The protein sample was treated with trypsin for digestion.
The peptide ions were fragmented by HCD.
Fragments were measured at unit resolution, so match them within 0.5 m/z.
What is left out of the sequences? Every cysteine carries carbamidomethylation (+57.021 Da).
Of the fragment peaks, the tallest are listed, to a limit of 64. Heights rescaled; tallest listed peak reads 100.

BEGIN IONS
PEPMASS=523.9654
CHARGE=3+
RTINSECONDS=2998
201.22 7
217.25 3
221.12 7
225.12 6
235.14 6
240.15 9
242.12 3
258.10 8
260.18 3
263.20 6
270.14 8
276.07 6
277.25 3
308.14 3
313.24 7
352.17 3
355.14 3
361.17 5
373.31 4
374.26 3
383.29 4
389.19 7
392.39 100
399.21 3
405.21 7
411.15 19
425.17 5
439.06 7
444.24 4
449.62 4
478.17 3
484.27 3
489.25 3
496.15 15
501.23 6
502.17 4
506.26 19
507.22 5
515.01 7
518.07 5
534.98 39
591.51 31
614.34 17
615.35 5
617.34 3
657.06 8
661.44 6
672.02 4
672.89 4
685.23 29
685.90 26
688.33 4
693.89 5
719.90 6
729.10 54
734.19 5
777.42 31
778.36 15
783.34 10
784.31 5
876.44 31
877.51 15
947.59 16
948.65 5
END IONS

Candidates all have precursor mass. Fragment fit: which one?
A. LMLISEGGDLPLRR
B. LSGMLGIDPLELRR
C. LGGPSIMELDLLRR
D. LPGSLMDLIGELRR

Chosen: B (LSGMLGIDPLELRR). b and y ions matched in the spectrum: 3 for A, 15 for B, 3 for C and 3 for D.

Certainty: 99%
Assigned peaks: 444.24 y3+; 783.34 y6+; 392.39 y6++; 506.26 y8++; 534.98 y9++; 591.51 y10++; 657.06 y11++; 685.23 y12++; 729.10 y13++; 201.22 b2+; 258.10 b3+; 389.19 b4+; 313.24 y2-H2O+; 240.15 b3-H2O+; 484.27 b5-H2O+; 784.31 y6+ isotope